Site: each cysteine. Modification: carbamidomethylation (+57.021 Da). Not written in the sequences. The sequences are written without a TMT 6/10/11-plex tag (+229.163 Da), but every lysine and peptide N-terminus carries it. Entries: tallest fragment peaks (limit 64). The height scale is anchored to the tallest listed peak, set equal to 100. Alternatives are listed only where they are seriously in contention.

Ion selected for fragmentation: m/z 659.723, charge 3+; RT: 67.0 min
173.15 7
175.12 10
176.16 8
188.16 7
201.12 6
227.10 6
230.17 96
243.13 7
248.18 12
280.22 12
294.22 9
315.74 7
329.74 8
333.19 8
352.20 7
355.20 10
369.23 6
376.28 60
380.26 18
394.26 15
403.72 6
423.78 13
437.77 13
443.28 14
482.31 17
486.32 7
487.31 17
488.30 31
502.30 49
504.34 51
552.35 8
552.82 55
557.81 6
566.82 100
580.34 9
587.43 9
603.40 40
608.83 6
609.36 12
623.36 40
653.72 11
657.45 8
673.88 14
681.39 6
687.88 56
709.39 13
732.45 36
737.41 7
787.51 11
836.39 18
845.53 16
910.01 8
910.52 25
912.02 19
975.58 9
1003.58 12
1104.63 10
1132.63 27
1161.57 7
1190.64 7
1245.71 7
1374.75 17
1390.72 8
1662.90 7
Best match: KAESEELEVQK
Reliability: secure
Modifications: only the fixed ones; Chemical formula: C78[13C]12H152N17[15N]3O28; Calculated monoisotopic mass: 1976.1399 Da; Share of listed intensity explained: 64%; Bonds covered: 10 of 10; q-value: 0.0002; From protein: SRC kinase signaling inhibitor 1 (Srcin1, Q9QWI6); Protein positions: 1107-1117; Taxon: Mus musculus; Neutral mass: 1976.147 Da
Peaks accounted for: 230.17 tag ion | 243.13 int EL | 294.22 b1(2+) | 329.74 b2(2+) | 376.28 y1 | 394.26 b3(2+) | 437.77 b4(2+) | 486.32 y2-H2O | 487.31 y2-NH3 | 502.30 b5(2+) | 504.34 y2 | 557.81 b6-H2O(2+) | 566.82 b6(2+) | 587.43 b1 | 603.40 y3 | 623.36 b7(2+) | 653.72 p-H2O(3+) | 687.88 b8(2+) | 732.45 y4 | 737.41 b9(2+) | 787.51 b3 | 845.53 y5 | 975.58 a5 | 1003.58 b5 | 1104.63 a6 | 1132.63 b6 | 1190.64 y8 | 1245.71 b7 | 1374.75 b8 | 1390.72 y10

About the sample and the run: Sample organism: Mus musculus. Digested with trypsin. Acquisition instrument: Orbitrap Fusion Lumos.